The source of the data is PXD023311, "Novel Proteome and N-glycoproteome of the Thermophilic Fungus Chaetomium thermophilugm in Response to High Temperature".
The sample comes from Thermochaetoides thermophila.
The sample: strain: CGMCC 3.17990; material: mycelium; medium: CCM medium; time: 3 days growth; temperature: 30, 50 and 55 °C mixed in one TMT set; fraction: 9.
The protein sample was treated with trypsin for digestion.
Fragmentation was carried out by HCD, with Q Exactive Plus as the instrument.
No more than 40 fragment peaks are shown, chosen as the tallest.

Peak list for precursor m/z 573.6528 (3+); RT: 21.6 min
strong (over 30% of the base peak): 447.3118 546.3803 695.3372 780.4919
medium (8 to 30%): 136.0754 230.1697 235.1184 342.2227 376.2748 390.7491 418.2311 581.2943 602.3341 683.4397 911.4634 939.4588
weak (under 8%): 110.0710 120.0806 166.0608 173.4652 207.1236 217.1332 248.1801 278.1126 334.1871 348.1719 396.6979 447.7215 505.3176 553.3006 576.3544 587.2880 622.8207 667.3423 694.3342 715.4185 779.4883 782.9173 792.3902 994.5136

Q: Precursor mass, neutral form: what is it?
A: It is 1717.937 Da, since (m/z − 1.00728) × 3 gives that value.

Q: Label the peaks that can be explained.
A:
Imm-H	110.0710
Imm-F	120.0806
Imm-Y	136.0754
int. PH-CO	207.1236
cleaved tag	230.1697
int. PH	235.1184
int. YN	278.1126
int. PHV	334.1871
y4++	342.2227
y1	376.2748
y5++	390.7491
b2	418.2311
y2	447.3118
y3	546.3803
a3	553.3006
b3	581.2943
b8++	587.2880
a4	667.3423
y4	683.4397
b4	695.3372
y5	780.4919
b5	792.3902
a6	911.4634
b6	939.4588

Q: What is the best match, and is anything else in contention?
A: [TMT6plex]-GMYNPFPHVAK[TMT6plex] (secure, 99%)

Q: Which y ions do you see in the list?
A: y1, y2, y3, y4 and y5.

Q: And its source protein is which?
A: threonine--tRNA ligase (CTHT_0048800, G0SB41, Chaetomium thermophilum), residues 767 to 777.

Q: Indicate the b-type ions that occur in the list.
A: b2, b3, b4, b5, b6 and b8.

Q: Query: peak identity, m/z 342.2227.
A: It is y4++ at m/z 342.2227: the last 4 residues (HVAK), charge 2+.